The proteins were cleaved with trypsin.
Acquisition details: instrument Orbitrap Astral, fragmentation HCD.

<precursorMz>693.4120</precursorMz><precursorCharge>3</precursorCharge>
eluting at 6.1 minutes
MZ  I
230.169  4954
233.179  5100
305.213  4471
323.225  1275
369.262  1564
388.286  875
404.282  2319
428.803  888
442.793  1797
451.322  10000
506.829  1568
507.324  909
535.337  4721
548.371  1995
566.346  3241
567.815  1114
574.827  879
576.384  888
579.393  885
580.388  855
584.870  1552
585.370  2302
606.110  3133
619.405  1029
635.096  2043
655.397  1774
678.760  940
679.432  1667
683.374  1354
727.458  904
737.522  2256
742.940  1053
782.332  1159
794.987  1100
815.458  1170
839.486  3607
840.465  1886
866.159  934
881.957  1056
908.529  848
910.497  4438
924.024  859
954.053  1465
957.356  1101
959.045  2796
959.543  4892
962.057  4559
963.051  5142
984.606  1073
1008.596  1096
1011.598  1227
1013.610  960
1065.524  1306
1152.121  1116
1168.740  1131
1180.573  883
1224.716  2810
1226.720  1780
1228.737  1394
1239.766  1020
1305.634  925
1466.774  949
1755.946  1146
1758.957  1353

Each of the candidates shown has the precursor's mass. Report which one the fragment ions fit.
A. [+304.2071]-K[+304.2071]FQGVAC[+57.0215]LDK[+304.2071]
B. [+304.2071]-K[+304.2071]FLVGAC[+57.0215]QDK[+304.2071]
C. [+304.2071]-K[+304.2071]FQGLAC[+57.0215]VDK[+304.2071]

The answer is A. For the b and y ions, the match counts are 12 for A, 5 for B and 7 for C.

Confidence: near certain, 99%
Ions assigned:
451.322 y1
566.346 y2
679.432 y3
910.497 y5
737.522 b1
369.262 b1^2+
442.793 b2^2+
506.829 b3^2+
535.337 b4^2+
1168.740 b5
584.870 b5^2+
1239.766 b6
305.213 whole tag